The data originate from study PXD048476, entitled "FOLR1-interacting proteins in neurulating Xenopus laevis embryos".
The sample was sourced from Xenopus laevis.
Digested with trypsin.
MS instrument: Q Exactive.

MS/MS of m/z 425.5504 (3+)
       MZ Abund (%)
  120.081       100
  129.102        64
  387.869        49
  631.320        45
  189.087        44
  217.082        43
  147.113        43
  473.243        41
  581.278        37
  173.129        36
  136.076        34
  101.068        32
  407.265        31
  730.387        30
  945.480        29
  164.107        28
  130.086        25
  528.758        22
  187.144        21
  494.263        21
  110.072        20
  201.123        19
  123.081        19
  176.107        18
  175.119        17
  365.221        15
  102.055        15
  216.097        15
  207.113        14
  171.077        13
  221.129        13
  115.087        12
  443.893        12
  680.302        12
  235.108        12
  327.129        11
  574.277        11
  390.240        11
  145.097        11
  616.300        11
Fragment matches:
| m/z | ion |
|---|---|
| 147.113 | y1 |
| 365.221 | y3 |
| 494.263 | y4 |
| 631.320 | y5 |
| 730.387 | y6 |
| 945.480 | y8 |
| 473.243 | y8++ |
| 581.278 | y10++ |
| 201.123 | b2 |
| 129.102 | y1-H2O |
| 130.086 | y1-NH3 |
| 528.758 | y9-H2O++ |
| 173.129 | a2 |
| 189.087 | int(SE-CO) |
| 216.097 | int(SQ) |
| 217.082 | int(SE) |
| 102.055 | Imm-E |
| 110.072 | Imm-H |
| 120.081 | Imm-F |
Peptide: LSESQVHEAFK (99%)
Calculated mass: 1273.6303 Da
Error: -0.7 ppm
Explained intensity: 63%
Backbone bonds with an ion: 8 of 10
Protein match: Serine protease inhibitor A6 (serpina6, Q00387)
Species: Xenopus laevis
Stretches of unproven order: S4-Q5, A9-F10